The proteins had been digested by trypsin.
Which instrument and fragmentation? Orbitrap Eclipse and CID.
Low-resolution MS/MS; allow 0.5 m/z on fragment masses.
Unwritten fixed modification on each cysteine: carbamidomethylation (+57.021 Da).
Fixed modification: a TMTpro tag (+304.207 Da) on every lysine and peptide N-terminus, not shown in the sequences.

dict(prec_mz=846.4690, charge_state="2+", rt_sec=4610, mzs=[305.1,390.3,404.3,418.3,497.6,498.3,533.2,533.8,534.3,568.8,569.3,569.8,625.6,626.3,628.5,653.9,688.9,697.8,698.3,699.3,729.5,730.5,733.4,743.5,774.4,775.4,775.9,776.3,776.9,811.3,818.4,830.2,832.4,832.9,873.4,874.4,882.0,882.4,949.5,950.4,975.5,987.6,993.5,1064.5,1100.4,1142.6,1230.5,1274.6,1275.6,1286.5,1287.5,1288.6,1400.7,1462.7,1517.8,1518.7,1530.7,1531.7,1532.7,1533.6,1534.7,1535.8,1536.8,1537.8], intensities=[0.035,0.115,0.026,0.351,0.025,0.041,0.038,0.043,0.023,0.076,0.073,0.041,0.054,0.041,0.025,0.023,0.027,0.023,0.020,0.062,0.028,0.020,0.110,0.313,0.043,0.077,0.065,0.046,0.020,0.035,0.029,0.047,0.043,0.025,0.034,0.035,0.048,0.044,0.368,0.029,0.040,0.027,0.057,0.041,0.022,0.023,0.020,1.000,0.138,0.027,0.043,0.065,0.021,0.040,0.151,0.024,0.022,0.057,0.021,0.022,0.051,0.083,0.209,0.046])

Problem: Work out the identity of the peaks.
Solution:
ion	m/z
y6	699.3
y8	949.5
y9	1064.5
y11	1274.6
b1	418.3
b3	628.5
b4	743.5
b6	993.5
b11	1517.8
b6-H2O	975.5
a1	390.3
y8 isotope	950.4
y11 isotope	1275.6
b11 isotope	1518.7

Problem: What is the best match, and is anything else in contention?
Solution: LPLDSYPQALDR
Assignment confidence: 99%

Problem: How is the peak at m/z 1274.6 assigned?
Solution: The m/z 1274.6 peak is y11, meaning the last 11 residues (PLDSYPQALDR), charge 1+.

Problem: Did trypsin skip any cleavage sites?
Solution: No missed cleavages.

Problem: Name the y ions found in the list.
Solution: y6, y8, y9 and y11.